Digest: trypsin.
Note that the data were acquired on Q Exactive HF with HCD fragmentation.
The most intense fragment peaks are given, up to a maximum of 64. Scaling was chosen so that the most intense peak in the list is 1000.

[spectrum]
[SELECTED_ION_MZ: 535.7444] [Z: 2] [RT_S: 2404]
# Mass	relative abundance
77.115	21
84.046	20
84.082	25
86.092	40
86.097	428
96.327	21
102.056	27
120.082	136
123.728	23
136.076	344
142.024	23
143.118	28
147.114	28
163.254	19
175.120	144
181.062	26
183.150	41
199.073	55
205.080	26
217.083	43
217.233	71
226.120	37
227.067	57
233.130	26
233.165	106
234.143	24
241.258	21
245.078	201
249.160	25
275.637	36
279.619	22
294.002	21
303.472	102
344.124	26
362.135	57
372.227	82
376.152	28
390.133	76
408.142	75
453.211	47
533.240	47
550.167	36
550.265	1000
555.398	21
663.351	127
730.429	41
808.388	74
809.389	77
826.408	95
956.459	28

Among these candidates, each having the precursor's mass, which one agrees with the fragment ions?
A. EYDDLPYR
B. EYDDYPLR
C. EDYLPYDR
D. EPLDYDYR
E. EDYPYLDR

Option C, EDYLPYDR. How many b and y ions match? 3 for A, 3 for B, 8 for C, 2 for D and 5 for E.

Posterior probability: 0.99
Marked peaks: y1 175.120, y3 453.211, y4 550.265, y4^2 275.637, y5 663.351, y6 826.408, b2 245.078, b3 408.142, y4-NH3 533.240, y6-NH3 809.389, b2-H2O 227.067, b3-H2O 390.133, a1 102.056, a2 217.083, internal-PYD 376.152, immonium E-H2O 84.046, immonium L/I 86.097, immonium Y 136.076